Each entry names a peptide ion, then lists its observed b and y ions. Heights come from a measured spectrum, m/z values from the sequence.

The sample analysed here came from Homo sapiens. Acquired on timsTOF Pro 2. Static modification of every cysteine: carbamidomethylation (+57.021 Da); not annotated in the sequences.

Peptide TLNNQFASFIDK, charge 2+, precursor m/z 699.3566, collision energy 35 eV
- 262.140[0.26] <y(2)>
- 329.182[0.17] <b(3)>
- 375.224[0.20] <y(3)>
- 443.225[0.34] <b(4)>
- 522.292[0.41] <y(4)>
- 571.283[0.19] <b(5)>
- 609.324[0.24] <y(5)>
- 680.361[0.72] <y(6)>
- 718.352[0.14] <b(6)>
- 789.389[0.23] <b(7)>
- 827.430[1.00] <y(7)>
- 955.488[0.14] <y(8)>
- 1069.531[0.38] <y(9)>
- 1183.574[0.34] <y(10)>
- 1296.658[0.12] <y(11)>

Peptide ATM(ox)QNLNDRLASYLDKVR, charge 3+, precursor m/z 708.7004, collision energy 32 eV
- 402.282[0.67] <y(3)>
- 476.267[0.78] <y(8)++>
- 517.309[0.53] <y(4)>
- 562.229[0.86] <b(5)>
- 622.806[1.00] <b(11)++>
- 630.393[0.97] <y(5)>
- 668.373[0.74] <y(11)++>
- 725.394[0.94] <y(12)++>
- 781.936[0.56] <y(13)++>
- 793.457[0.92] <y(6)>
- 838.958[0.59] <y(14)++>
- 880.489[0.53] <y(7)>
- 902.987[0.58] <y(15)++>
- 925.957[0.26] <b(16)++>
- 951.526[0.10] <y(8)>
- 976.505[0.73] <y(16)++>
- 1494.701[0.08] <b(13)>

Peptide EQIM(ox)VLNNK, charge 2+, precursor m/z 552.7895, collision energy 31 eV
- 258.108[0.35] <b(2)>
- 371.193[0.28] <b(3)>
- 375.199[0.35] <y(3)>
- 488.283[0.69] <y(4)>
- 587.351[0.49] <y(5)>
- 617.296[0.29] <b(5)>
- 730.380[0.13] <b(6)>
- 734.387[1.00] <y(6)>
- 844.423[0.22] <b(7)>
- 847.471[0.49] <y(7)>
- 975.529[0.06] <y(8)>

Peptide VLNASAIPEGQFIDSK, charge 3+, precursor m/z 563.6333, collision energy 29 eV
- 349.172[0.45] <y(3)>
- 369.195[0.25] <y(6)++>
- 462.256[0.43] <y(4)>
- 485.272[0.33] <b(5)>
- 510.753[0.88] <y(9)++>
- 556.309[0.76] <b(6)>
- 567.295[0.26] <y(10)++>
- 609.324[0.25] <y(5)>
- 669.393[0.44] <b(7)>
- 737.383[0.32] <y(6)>
- 794.404[1.00] <y(7)>
- 795.412[0.39] <y(15)++>
- 923.447[0.11] <y(8)>
- 1020.500[0.60] <y(9)>
- 1080.568[0.26] <b(11)>

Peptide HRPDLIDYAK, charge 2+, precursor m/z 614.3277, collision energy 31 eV
- 381.213[0.58] <y(3)>
- 391.220[0.38] <b(3)>
- 496.240[0.28] <y(4)>
- 506.247[0.27] <b(4)>
- 609.324[0.56] <y(5)>
- 619.331[0.34] <b(5)>
- 722.408[0.12] <y(6)>
- 732.415[0.34] <b(6)>
- 847.442[1.00] <b(7)>
- 934.488[0.23] <y(8)>
- 1010.505[0.33] <b(8)>
- 1081.542[0.22] <b(9)>

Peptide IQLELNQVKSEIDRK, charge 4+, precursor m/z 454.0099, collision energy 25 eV
- 418.241[0.13] <y(3)>
- 484.277[0.45] <b(4)>
- 531.325[0.65] <y(4)>
- 608.836[1.00] <y(10)++>
- 660.367[0.22] <y(5)>
- 665.378[0.85] <y(11)++>
- 729.899[0.82] <y(12)++>
- 747.400[0.91] <y(6)>
- 875.495[0.30] <y(7)>
- 974.563[0.47] <y(8)>
- 1216.664[0.63] <y(10)>

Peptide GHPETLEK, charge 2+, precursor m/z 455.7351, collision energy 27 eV
- 421.183[0.24] <b(4)>
- 490.287[0.05] <y(4)>
- 522.231[0.32] <b(5)>
- 619.330[0.55] <y(5)>
- 635.315[0.73] <b(6)>
- 716.383[1.00] <y(6)>
- 764.357[0.29] <b(7)>

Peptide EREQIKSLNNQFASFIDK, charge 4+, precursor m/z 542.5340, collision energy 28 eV
- 262.140[0.48] <y(2)>
- 375.224[0.50] <y(3)>
- 436.235[0.73] <b(7)++>
- 492.777[0.70] <b(8)++>
- 522.292[0.52] <y(4)>
- 543.252[1.00] <b(4)>
- 549.799[0.46] <b(9)++>
- 606.820[0.82] <b(10)++>
- 609.324[0.70] <y(5)>
- 656.336[0.39] <b(5)>
- 670.849[0.49] <b(11)++>
- 680.361[0.65] <y(6)>
- 784.431[0.47] <b(6)>
- 827.430[0.51] <y(7)>
- 871.463[0.46] <b(7)>
- 953.495[0.08] <b(16)++>
- 984.547[0.48] <b(8)>

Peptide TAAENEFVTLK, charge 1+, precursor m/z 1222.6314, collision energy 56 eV
- 460.313[0.57] <y(4)>
- 607.381[0.35] <y(5)>
- 736.424[0.43] <y(6)>
- 763.326[0.94] <b(7)>
- 850.467[0.95] <y(7)>
- 862.394[0.52] <b(8)>
- 963.442[1.00] <b(9)>
- 1076.526[0.48] <b(10)>

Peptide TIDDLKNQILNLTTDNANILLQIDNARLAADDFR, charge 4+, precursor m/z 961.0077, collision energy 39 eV
- 445.193[0.43] <b(4)>
- 623.278[0.51] <y(5)>
- 634.846[0.86] <b(11)++>
- 688.849[0.64] <y(12)++>
- 741.912[0.64] <b(13)++>
- 865.963[1.00] <y(15)++>
- 922.505[0.78] <y(16)++>
- 928.473[0.28] <b(8)>
- 942.489[0.70] <b(17)++>
- 963.501[0.73] <y(8)>
- 979.526[0.66] <y(17)++>
- 1015.045[0.56] <y(18)++>
- 1041.557[0.50] <b(9)>
- 1072.066[0.86] <y(19)++>
- 1112.595[0.30] <b(20)++>
- 1129.580[0.63] <y(20)++>
- 1154.642[0.58] <b(10)>
- 1180.104[0.78] <y(21)++>
- 1230.628[0.57] <y(22)++>
- 1344.191[0.73] <y(24)++>

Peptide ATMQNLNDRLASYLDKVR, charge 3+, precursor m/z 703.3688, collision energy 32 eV
- 402.282[0.51] <y(3)>
- 432.191[0.20] <b(4)>
- 440.748[0.25] <y(7)++>
- 517.309[0.28] <y(4)>
- 522.748[0.27] <b(9)++>
- 546.234[0.25] <b(5)>
- 630.393[0.13] <y(5)>
- 668.373[0.37] <y(11)++>
- 725.394[0.21] <y(12)++>
- 781.936[0.63] <y(13)++>
- 793.457[0.18] <y(6)>
- 838.958[0.51] <y(14)++>
- 880.489[0.53] <y(7)>
- 888.388[0.14] <b(8)>
- 902.987[0.19] <y(15)++>
- 951.526[0.20] <y(8)>
- 967.494[0.34] <b(17)++>
- 968.507[1.00] <y(16)++>
- 1019.031[0.27] <y(17)++>
- 1064.610[0.09] <y(9)>

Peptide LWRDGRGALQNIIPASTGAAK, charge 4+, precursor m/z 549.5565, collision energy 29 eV
- 286.153[0.20] <b(4)++>
- 346.208[0.11] <y(4)>
- 351.693[0.23] <y(8)++>
- 421.225[0.21] <b(7)++>
- 447.256[0.13] <y(5)>
- 456.272[0.06] <b(3)>
- 456.744[0.07] <b(8)++>
- 513.286[0.26] <b(9)++>
- 521.798[0.29] <y(11)++>
- 534.288[0.11] <y(6)>
- 571.299[0.13] <b(4)>
- 577.315[0.35] <b(10)++>
- 585.828[0.12] <y(12)++>
- 605.325[0.18] <y(7)>
- 628.320[0.15] <b(5)>
- 634.336[0.25] <b(11)++>
- 642.370[0.15] <y(13)++>
- 677.888[0.23] <y(14)++>
- 690.878[0.37] <b(12)++>
- 702.378[1.00] <y(8)>
- 747.420[0.15] <b(13)++>
- 784.449[0.17] <y(16)++>
- 815.462[0.13] <y(9)>
- 912.480[0.12] <b(8)>
- 1025.564[0.10] <b(9)>